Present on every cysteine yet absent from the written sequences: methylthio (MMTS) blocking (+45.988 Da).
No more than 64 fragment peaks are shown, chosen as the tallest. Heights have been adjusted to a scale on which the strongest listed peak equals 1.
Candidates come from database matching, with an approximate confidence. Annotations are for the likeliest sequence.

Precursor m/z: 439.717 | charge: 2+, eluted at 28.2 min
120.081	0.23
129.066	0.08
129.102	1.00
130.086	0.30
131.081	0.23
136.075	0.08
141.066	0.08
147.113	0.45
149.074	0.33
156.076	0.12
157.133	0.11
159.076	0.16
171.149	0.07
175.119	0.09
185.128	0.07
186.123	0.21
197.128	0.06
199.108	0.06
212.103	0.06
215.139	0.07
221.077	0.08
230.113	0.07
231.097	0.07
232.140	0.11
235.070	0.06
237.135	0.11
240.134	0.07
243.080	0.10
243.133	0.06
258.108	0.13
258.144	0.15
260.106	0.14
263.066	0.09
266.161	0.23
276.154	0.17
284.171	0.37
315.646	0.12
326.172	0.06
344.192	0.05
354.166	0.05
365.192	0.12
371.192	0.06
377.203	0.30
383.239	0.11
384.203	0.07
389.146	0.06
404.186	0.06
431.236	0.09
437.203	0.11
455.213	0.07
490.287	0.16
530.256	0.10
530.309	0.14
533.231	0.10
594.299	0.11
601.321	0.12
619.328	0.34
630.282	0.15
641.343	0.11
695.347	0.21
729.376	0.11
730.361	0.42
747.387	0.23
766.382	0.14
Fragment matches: y1-18 at 129.102 | y1-17 at 130.086 | y1 at 147.113 | y4-17^2 at 237.135 | b2-17 at 243.080 | y2-18 at 258.144 | b2 at 260.106 | y2 at 276.154 | y6-18^2 at 365.192 | internal QEL at 371.192 | y3 at 377.203 | b3 at 389.146 | y4 at 490.287 | y5-18 at 601.321 | y5 at 619.328 | y6-18 at 729.376 | y6-17 at 730.361 | y6 at 747.387
Leading candidate: MQELTEK (confidence 99%)
Modified residues: none
Formula: C36H63N9O14S
Matched intensity: 45%
Backbone bonds with an ion: 6 of 6
Source protein: Phosducin domain-containing protein (AXG93_2789s1220, A0A176W9W9)
Residues: 87-93
Taxon: Marchantia polymorpha
Observed mass: 877.419 Da
Residues whose order the peaks leave open: none
Another precursor seems to contribute: GTGKDAEQFVHK [z=3] - b2 at 159.076 | y2 at 284.171 | b4 at 344.192 | y3 at 383.239 | b6 at 530.256 | y4 at 530.309

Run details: The analysed material came from Marchantia polymorpha. Enzyme: trypsin. Acquired on Orbitrap Exploris 480 with HCD.